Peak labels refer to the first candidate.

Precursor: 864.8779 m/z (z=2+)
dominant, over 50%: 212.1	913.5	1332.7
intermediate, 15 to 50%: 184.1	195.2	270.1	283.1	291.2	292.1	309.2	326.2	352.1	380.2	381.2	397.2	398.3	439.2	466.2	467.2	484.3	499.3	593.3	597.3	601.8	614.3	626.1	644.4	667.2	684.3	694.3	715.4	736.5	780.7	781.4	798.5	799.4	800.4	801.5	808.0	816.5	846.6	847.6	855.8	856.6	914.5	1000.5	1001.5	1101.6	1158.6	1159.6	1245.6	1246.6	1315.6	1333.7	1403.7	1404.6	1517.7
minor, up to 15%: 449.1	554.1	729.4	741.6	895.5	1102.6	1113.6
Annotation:
270.1	y2
398.3	y3
499.3	y4
614.3	y5
715.4	y6
913.5	y8
1000.5	y9
1101.6	y10
1158.6	y11
1245.6	y12
1332.7	y13
1403.7	y14
1517.7	y15
808.0	y16 2+
212.1	b2
326.2	b3
397.2	b4
484.3	b5
729.4	b8
597.3	y5-NH3
1315.6	y13-NH3
195.2	b2-NH3
309.2	b3-NH3
466.2	b5-H2O
467.2	b5-NH3
184.1	a2
380.2	y3-H2O or b4-NH3
798.5	b9-H2O or y7-H2O
799.4	b9-NH3 or y7-NH3
816.5	y7 or b9
895.5	b10-H2O or y8-H2O
855.8	p-H2O 2+
914.5	y8 13C
1001.5	y9 13C
1102.6	y10 13C
1159.6	y11 13C
1246.6	y12 13C
1333.7	y13 13C
1404.6	y14 13C
Putative peptide: NPNASSGTSPTTDTQHN (confidence 0.99)
Molecular formula: C67H105N23O31 | Calculated mass: 1727.7347 Da | Matched intensity: 70%

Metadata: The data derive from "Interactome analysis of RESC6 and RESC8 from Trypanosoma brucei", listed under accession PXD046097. Species of origin: Trypanosoma brucei. The digestion used trypsin. Measured on Orbitrap Fusion Lumos (HCD). MS2 resolution: low (0.5 m/z tolerance).